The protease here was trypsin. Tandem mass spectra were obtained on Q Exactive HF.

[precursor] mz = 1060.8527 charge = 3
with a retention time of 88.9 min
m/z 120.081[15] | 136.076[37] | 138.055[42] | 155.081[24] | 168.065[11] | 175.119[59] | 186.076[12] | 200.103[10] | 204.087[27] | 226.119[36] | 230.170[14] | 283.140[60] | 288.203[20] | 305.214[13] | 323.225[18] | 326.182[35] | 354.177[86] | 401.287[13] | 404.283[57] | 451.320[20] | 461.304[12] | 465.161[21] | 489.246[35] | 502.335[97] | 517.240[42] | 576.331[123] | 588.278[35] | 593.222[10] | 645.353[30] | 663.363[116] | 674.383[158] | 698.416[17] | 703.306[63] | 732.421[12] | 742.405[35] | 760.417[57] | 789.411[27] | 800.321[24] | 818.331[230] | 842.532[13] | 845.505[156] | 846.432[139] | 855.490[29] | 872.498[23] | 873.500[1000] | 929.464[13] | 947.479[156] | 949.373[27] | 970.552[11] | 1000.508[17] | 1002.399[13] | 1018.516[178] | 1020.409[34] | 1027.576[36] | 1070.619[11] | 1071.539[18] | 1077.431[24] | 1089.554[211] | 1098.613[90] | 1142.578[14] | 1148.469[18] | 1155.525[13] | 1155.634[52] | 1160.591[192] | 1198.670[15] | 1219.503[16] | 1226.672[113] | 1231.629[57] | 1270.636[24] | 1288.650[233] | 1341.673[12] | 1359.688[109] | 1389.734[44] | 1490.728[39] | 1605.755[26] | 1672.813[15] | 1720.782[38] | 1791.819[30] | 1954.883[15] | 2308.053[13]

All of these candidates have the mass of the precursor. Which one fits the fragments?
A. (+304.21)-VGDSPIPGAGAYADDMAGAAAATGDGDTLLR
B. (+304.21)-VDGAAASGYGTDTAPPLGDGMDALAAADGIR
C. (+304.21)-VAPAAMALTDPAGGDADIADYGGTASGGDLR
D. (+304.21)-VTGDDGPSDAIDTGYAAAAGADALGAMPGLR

Choice A ((+304.21)-VGDSPIPGAGAYADDMAGAAAATGDGDTLLR).

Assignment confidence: 0.99
Labelled peaks: 175.119 y1, 288.203 y2, 401.287 y3, 502.335 y4, 674.383 y6, 789.411 y7, 846.432 y8, 947.479 y9, 1018.516 y10, 1089.554 y11, 1160.591 y12, 1231.629 y13, 1288.650 y14, 1359.688 y15, 1490.728 y16, 1605.755 y17, 1720.782 y18, 1791.819 y19, 1954.883 y20, 2308.053 y25, 404.283 b1, 461.304 b2, 576.331 b3, 663.363 b4, 760.417 b5, 873.500 b6, 970.552 b7, 1027.576 b8, 1098.613 b9, 1155.634 b10, 1226.672 b11, 1389.734 b12, 929.464 y9-H2O, 1000.508 y10-H2O, 1071.539 y11-H2O, 1142.578 y12-H2O, 1270.636 y14-H2O, 1341.673 y15-H2O, 645.353 b4-H2O, 742.405 b5-H2O, 855.490 b6-H2O, 1672.813 b15-H2O, 732.421 a5, 845.505 a6, 1070.619 a9, 1198.670 a11, 155.081 PG internal, 200.103 AGA internal, 226.119 PGA internal, 283.140 PGAG internal, 354.177 PGAGA internal, 465.161 YADD internal, 517.240 PGAGAY internal, 136.076 Y immonium, 305.214 intact tag